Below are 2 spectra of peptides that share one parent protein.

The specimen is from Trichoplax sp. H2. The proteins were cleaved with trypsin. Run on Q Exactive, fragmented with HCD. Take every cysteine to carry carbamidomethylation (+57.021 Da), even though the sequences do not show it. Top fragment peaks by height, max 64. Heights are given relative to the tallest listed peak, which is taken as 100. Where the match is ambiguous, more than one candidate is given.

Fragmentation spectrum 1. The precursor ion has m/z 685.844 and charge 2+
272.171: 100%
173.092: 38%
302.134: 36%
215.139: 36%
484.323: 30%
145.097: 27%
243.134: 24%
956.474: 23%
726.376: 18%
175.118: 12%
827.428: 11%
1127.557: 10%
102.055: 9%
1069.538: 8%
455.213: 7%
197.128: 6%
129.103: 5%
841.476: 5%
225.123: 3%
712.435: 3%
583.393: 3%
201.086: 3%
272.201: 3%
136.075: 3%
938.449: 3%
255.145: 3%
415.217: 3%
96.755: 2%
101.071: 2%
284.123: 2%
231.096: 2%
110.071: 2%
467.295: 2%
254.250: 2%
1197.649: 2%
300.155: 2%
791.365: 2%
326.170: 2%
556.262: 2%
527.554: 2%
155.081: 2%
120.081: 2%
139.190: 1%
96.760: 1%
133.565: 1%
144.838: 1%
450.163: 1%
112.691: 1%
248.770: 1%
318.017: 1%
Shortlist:
1. TAEIETPLEDPR (0.99)
Fragment assignments:
imm. E	102.055
a2	145.097
b2-H2O	155.081
b2	173.092
y1	175.118
internal AE	201.086
internal EI-CO	215.139
internal EI-H2O	225.123
internal ET	231.096
internal EI	243.134
y2-NH3	255.145
y2	272.171
b3-H2O	284.123
b3	302.134
b4	415.217
internal PLED	455.213
y6	726.376
y7	827.428
y8-H2O	938.449
y8	956.474

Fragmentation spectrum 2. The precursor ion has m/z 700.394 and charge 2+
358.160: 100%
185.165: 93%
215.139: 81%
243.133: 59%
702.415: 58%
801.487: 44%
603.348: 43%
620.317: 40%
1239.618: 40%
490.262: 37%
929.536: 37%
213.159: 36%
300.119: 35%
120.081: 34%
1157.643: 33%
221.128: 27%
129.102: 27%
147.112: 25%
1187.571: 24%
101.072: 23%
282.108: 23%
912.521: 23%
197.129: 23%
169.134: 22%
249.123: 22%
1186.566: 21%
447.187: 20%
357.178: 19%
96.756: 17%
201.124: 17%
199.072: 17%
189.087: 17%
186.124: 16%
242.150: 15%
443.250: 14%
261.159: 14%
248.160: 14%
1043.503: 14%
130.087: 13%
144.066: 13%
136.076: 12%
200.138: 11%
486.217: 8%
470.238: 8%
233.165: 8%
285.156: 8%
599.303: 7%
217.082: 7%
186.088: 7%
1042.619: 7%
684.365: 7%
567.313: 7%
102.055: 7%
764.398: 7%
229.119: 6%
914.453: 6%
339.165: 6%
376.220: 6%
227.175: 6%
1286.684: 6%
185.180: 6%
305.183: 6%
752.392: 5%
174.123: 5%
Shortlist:
1. IEDLQVVLNQTK (0.99)
Fragment assignments:
imm. Q	101.072
imm. E	102.055
y1-H2O	129.102
y1-NH3	130.087
y1	147.112
internal VL-CO	185.165
internal DL-CO	201.124
internal VL	213.159
a2	215.139
internal DL	229.119
internal LQ	242.150
b2	243.133
y2	248.160
internal DLQ	357.178
b3	358.160
y3	376.220
internal EDLQ	486.217
y4	490.262
b5	599.303
y5	603.348
y6	702.415
y7	801.487
y8-NH3	912.521
y8	929.536
y9	1042.619
y10	1157.643
y11	1286.684
Likely co-fragmented peptide: DTTFIVGQPVEETTLHGEK (3+), giving b2 217.082, y4 470.238, y6 684.365, y8 914.453, y9 1043.503, y11 1239.618

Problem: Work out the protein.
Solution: V-type proton ATPase subunit a (TRIADDRAFT_63669, B3RPL7, Trichoplax adhaerens).

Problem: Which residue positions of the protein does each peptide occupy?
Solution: TAEIETPLEDPR (205-216), IEDLQVVLNQTK (271-282).

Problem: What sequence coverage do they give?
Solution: The covered part amounts to 24 of 836 residues (3%).